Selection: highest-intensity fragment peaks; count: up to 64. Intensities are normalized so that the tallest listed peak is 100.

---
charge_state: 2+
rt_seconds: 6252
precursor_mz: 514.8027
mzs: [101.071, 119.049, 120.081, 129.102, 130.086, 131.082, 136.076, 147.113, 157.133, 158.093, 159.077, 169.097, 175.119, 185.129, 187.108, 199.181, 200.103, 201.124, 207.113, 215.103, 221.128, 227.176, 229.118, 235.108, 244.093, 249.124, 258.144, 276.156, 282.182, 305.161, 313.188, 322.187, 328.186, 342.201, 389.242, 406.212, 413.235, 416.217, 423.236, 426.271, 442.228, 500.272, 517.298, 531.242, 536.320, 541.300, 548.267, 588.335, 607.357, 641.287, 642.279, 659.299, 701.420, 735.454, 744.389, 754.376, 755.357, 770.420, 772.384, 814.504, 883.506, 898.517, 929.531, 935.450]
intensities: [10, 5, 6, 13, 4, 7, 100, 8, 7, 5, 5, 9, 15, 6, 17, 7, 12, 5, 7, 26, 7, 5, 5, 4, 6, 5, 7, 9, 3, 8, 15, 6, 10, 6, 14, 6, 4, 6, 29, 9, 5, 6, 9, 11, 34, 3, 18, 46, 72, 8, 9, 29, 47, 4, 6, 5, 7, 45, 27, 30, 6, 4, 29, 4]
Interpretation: VDILAQIEK
Confidence: 0.99
Modifications: none
Precursor error: -0.5 ppm
Intensity explained: 36%
Bonds covered: 8 of 8
Protein match: MIOREX complex component 3 (MRX3, P38172)
Taxon: Saccharomyces cerevisiae
Measured neutral mass: 1027.591 Da
Residues whose order the peaks leave open: none
Peak assignments:
imm(Q)	101.071
y1-H2O+	129.102
y1-NH3+	130.086
y1+	147.113
a2+	187.108
b2+	215.103
y2-H2O+	258.144
y2+	276.156
internal LAQ	313.188
b3+	328.186
internal DIL	342.201
y3+	389.242
internal ILAQ	426.271
internal AQIE	442.228
y4-NH3+	500.272
y4+	517.298
y5+	588.335
y6+	701.420
y7+	814.504
y8+	929.531

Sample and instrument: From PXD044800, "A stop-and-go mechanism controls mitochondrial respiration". This sample is of Saccharomyces cerevisiae origin. Recorded for this sample: material: mitochondria. The proteins had been digested by trypsin. Measured on Orbitrap Exploris 480.